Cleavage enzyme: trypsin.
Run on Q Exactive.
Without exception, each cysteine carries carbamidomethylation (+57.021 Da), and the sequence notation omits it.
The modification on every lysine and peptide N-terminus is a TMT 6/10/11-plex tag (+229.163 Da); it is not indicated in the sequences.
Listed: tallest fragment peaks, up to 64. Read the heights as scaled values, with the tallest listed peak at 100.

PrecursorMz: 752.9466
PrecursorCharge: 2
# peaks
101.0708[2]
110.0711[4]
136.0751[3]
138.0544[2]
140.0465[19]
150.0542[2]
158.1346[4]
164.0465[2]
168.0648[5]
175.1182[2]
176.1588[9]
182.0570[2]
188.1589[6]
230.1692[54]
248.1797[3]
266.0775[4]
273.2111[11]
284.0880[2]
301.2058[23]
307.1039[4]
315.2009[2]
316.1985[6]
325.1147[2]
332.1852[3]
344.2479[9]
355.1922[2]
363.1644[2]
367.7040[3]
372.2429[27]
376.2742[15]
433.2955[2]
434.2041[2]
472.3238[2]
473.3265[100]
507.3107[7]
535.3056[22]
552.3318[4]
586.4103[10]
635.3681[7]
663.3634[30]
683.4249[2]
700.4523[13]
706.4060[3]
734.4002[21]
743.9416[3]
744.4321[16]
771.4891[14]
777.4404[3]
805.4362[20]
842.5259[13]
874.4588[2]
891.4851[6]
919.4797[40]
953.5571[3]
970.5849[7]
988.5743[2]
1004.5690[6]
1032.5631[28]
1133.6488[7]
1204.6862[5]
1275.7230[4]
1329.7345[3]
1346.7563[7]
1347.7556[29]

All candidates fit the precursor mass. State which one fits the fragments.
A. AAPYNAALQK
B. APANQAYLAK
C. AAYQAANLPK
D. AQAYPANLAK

C fits best. Series b and y, matched ions: 5 for A, 3 for B, 17 for C and 5 for D.

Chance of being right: 0.99
Explained peaks: 101.0708 [immonium Q], 136.0751 [immonium Y], 230.1692 [cleaved tag], 273.2111 [a1], 301.2058 [b1], 344.2479 [a2], 363.1644 [internal AYQ], 372.2429 [b2], 376.2742 [y1], 434.2041 [internal AYQA], 473.3265 [y2], 507.3107 [a3], 535.3056 [b3], 586.4103 [y3], 635.3681 [a4], 663.3634 [b4], 683.4249 [y4-NH3], 700.4523 [y4], 706.4060 [a5], 734.4002 [b5], 743.9416 [precursor-H2O²⁺], 744.4321 [precursor-NH3²⁺], 771.4891 [y5], 777.4404 [a6], 805.4362 [b6], 842.5259 [y6], 891.4851 [a7], 919.4797 [b7], 953.5571 [y7-NH3], 970.5849 [y7], 1004.5690 [a8], 1032.5631 [b8], 1133.6488 [y8], 1204.6862 [y9]